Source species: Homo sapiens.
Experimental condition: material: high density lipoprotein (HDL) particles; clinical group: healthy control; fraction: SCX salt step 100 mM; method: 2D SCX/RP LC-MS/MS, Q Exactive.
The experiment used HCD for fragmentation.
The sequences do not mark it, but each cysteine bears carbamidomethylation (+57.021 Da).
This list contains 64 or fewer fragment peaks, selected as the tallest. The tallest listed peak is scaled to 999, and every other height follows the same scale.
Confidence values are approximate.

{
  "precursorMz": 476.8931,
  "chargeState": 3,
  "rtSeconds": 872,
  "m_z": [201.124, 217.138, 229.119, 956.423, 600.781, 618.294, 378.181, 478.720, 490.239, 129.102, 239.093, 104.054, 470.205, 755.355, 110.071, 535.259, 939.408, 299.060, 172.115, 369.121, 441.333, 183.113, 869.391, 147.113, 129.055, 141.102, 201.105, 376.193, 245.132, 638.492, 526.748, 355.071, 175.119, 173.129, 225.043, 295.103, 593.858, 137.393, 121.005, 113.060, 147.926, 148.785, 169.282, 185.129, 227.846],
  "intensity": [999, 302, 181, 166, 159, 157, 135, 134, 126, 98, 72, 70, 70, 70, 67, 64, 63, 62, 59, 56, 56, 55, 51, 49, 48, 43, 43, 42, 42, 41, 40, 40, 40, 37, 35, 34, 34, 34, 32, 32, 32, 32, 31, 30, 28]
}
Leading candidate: DIMISNHQNSNR
P(correct): 99%
Other candidates: none
Formula: C56H93N21O21S | Theoretical neutral mass: 1427.6576 Da | Bonds covered: 9 of 11 | From protein: Serum amyloid A-4 protein (SAA4, P35542) | Location: 41-52 | Organism: Homo sapiens
Labelled peaks: Imm-M 104.054, Imm-H 110.071, y1 175.119, a2 201.124, int IM-CO 217.138, b2 229.119, int IM 245.132, y3 376.193, y6^2 378.181, y8-NH3^2 470.205, y8^2 478.720, y4 490.239, y9-NH3^2 526.748, y9^2 535.259, y10^2 600.781, y5 618.294, y6 755.355, y7 869.391, y8-NH3 939.408, y8 956.423